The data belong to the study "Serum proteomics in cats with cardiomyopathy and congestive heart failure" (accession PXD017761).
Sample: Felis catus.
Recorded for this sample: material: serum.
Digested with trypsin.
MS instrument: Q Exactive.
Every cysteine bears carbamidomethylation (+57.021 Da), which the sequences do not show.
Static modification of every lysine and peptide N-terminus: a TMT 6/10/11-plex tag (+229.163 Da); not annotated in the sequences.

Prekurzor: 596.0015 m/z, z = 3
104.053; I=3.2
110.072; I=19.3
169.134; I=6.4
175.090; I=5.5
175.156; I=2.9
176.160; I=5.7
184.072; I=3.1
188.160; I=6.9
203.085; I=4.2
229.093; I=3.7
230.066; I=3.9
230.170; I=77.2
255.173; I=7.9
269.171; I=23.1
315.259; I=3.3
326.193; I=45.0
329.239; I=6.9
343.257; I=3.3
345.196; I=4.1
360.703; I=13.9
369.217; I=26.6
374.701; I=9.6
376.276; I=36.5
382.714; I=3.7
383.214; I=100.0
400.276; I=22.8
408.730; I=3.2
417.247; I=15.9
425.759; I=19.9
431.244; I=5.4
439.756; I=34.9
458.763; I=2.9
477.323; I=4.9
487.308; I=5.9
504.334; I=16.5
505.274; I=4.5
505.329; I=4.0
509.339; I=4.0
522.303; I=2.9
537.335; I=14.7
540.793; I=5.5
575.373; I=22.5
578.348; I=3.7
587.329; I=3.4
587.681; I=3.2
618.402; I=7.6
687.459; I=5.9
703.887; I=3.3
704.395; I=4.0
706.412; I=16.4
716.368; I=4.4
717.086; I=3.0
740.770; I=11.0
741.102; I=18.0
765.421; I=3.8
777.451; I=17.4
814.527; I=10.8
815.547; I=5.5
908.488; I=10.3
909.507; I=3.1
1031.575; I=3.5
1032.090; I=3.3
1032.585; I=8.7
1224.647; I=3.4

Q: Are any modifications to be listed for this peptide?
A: No, none to report.

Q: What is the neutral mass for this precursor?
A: By the relation M = (m/z − 1.00728) × 3, M is 1784.983 Da.

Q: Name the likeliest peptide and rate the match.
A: VAHNNLMAMAQK
Confidence: 0.99

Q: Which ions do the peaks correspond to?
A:
383.214  b5++
230.170  whole tag
326.193  b4++
376.276  y1
439.756  b6++
269.171  b3++
400.276  b2
575.373  y3
110.072  H immonium
777.451  y5
504.334  y2
706.412  y4
537.335  b3
908.488  y6
374.701  b5-NH3++
329.239  b1
487.308  y2-NH3
540.793  b8++
175.090  MA-CO internal
431.244  b6-NH3++
505.274  b7++
203.085  MA internal
345.196  y4-NH3++
509.339  a3
765.421  b5
229.093  NN internal
104.053  M immonium

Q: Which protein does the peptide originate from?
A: C4a anaphylatoxin (A0ABI7YU38), residues 1316 to 1327.

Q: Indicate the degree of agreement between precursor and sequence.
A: The calculated m/z is 596.0005, so the error is +1.8 ppm.

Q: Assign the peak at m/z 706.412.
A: m/z 706.412 = y4; the last 4 residues (MAQK), charge 1+.

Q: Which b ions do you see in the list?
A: b1, b2, b3, b4, b5, b6, b7 and b8.